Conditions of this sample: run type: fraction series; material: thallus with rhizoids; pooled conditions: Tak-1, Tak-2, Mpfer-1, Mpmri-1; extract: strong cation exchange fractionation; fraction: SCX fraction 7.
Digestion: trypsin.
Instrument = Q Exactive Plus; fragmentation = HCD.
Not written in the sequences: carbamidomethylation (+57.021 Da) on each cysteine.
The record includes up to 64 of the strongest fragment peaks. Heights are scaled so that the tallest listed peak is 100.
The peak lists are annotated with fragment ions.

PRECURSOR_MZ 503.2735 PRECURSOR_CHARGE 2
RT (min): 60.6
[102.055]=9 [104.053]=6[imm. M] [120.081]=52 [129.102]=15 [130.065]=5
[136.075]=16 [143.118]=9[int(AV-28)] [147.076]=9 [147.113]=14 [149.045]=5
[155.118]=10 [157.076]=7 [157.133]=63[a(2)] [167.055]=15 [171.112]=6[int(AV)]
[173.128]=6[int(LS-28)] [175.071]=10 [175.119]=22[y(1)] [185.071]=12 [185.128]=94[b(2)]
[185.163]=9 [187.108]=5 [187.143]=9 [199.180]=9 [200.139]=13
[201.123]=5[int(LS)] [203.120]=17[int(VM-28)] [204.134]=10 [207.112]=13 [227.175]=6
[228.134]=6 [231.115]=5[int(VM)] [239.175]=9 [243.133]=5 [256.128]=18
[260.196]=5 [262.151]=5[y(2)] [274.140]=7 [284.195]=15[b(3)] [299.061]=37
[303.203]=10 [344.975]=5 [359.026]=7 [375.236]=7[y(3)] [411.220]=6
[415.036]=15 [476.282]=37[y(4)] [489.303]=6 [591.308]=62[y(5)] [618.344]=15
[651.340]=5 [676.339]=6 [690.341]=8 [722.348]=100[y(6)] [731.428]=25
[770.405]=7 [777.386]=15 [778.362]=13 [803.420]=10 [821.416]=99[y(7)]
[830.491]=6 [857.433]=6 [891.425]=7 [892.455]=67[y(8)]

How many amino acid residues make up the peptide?
9 residues in total.

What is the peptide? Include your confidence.
IAVMDTLSR - confident

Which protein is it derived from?
26S proteasome non-ATPase regulatory subunit 2 homolog (AXG93_1513s1070, A0A176WAY2), residues 785 to 793 (not unique: other genes encoding it, 1).

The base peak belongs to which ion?
m/z 722.348, ion y(6), the last 6 residues (MDTLSR), charge 1+.